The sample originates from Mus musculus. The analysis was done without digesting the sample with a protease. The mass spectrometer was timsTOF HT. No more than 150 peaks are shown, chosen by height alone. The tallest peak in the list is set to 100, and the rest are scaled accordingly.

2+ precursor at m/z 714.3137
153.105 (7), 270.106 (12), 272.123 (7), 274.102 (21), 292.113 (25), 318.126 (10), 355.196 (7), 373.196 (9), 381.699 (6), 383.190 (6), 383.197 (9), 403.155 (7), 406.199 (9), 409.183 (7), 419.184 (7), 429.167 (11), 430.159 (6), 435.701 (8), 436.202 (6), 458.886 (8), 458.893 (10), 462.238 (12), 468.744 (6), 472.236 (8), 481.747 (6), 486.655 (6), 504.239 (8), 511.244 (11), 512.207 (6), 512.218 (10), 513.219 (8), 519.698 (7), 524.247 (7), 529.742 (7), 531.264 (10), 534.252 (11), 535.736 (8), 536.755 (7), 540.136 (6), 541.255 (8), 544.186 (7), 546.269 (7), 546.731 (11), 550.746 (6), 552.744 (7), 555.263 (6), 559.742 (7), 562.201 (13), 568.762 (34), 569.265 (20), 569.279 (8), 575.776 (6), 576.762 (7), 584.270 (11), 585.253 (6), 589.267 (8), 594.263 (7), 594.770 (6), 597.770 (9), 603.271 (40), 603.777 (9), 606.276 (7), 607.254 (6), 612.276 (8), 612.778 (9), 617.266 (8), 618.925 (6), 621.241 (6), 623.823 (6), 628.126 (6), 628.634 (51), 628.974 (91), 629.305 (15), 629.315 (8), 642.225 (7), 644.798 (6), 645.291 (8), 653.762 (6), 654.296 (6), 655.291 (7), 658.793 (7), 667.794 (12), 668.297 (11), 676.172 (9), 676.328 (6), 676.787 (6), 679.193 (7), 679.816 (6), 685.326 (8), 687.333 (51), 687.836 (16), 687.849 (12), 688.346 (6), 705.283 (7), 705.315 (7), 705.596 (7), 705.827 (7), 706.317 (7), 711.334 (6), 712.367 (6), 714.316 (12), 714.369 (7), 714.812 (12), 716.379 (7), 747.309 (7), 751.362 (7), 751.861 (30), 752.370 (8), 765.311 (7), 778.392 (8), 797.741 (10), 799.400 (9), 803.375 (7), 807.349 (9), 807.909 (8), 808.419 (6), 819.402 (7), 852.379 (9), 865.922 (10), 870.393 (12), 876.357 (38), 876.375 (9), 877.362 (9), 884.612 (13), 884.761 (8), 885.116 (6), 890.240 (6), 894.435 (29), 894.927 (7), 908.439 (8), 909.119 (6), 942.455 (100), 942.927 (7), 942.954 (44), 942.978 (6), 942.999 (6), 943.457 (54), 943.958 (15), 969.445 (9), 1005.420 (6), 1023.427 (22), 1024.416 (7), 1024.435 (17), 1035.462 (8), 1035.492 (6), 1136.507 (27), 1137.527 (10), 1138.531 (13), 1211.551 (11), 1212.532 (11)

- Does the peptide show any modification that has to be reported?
  No reportable modification.

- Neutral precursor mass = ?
  (m/z − 1.00728) × 2 = 1426.613 Da.

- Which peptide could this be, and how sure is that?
  TDTEDKGEFLSEG
Confidence: very high

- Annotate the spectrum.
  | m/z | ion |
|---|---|
| 292.113 | y3 +SEG |
| 1211.551 | y11 |
| 606.276 | y11^2+ |
| 318.126 | b3 +TDT |
| 562.201 | b5 +ED |
| 747.309 | b7 +KG |
| 876.357 | b8 +E |
| 1023.427 | b9 +F |
| 512.218 | b9^2+ |
| 1136.507 | b10 +L |
| 568.762 | b10^2+ |
| 612.276 | b11^2+ +S |
| 676.787 | b12^2+ +E |
| 274.102 | y3-18 |
| 534.252 | y5-18 |
| 597.770 | y11-17^2+ |
| 429.167 | b4-18 |
| 544.186 | b5-18 |
| 1005.420 | b9-18 |
| 603.271 | b11-18^2+ |
| 667.794 | b12-18^2+ |
| 705.315 | precursor-18^2+ |
| 714.316 | precursor^2+ |
| 462.238 | internal KGEF |
| 569.265 | b10^2+ iso1 |
| 603.777 | b11-18^2+ iso1 |
| 612.778 | b11^2+ iso1 |
| 668.297 | b12-18^2+ iso1 |
| 714.812 | precursor^2+ iso1 |
| 877.362 | b8 iso1 |
| 1024.435 | b9 iso1 |

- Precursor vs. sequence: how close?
  A theoretical m/z of 714.3123 puts the error at +2.0 ppm.

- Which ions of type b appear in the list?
  b3, b5, b7, b8, b9, b10, b11 and b12.

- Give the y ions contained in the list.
  y3 and y11.